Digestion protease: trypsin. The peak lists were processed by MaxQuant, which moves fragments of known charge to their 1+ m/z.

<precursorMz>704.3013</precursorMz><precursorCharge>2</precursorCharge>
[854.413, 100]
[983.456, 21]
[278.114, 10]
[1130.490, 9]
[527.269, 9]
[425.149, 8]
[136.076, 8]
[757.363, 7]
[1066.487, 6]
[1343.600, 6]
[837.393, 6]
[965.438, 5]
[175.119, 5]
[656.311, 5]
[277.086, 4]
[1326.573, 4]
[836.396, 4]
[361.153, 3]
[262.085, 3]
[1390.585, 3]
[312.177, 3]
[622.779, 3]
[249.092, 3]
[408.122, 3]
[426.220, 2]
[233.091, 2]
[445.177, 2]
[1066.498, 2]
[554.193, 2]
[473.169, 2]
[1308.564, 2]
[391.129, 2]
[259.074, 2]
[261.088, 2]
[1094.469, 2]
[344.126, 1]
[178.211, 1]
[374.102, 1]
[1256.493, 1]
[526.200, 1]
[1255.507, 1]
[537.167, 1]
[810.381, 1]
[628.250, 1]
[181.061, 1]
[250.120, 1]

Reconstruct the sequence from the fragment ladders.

Since the precursor at m/z 704.3013 has charge 2+, its neutral mass is 1406.588 Da.

y ions in order from the C-terminus, measured from water plus a proton (19.018):
y1 175.119: +156.101 = R
y2 312.177: +137.058 = H
y3 426.220: +114.043 = N
y4 527.269: +101.049 = T
y5 656.311: +129.042 = E
y6 757.363: +101.052 = T
y7 854.413: +97.050 = P
y8 983.456: +129.043 = E
y9 1130.490: +147.034 = M(+15.99)
Subtracting the last y ion from MH+: 277.11 = maybe N + Y; order not shown

b series (read from the N-terminus; start 1.007, a proton):
b2 278.114: +277.107 = maybe N + Y; order not shown
b3 425.149: +147.035 = M(+15.99)
b4 554.193: +129.044 = E

Together the steps give [277.107 Da]M(+15.99)EPTETNHR, with each open stretch written as its mass.

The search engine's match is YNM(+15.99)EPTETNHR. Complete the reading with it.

277.107: YN, 277.106 by calculation
Its calculated mass is 1406.588 Da, and the precursor gives 1406.588.

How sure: 99%
Fragment ions: [(175.119, "y1"), (312.177, "y2"), (426.220, "y3"), (527.269, "y4"), (656.311, "y5"), (757.363, "y6"), (854.413, "y7"), (983.456, "y8"), (1130.490, "y9"), (278.114, "b2"), (425.149, "b3"), (554.193, "b4"), (836.396, "y7-H2O"), (837.393, "y7-NH3"), (965.438, "y8-H2O"), (1066.487, "y9-CH4SO"), (261.088, "b2-NH3"), (361.153, "b3-CH4SO"), (408.122, "b3-NH3"), (537.167, "b4-NH3"), (250.120, "a2"), (526.200, "a4"), (249.092, "internal-M(+15.99)E-CO"), (259.074, "internal-M(+15.99)E-H2O"), (262.085, "internal-NM(+15.99)"), (277.086, "internal-M(+15.99)E"), (391.129, "internal-NM(+15.99)E"), (136.076, "Y immonium")]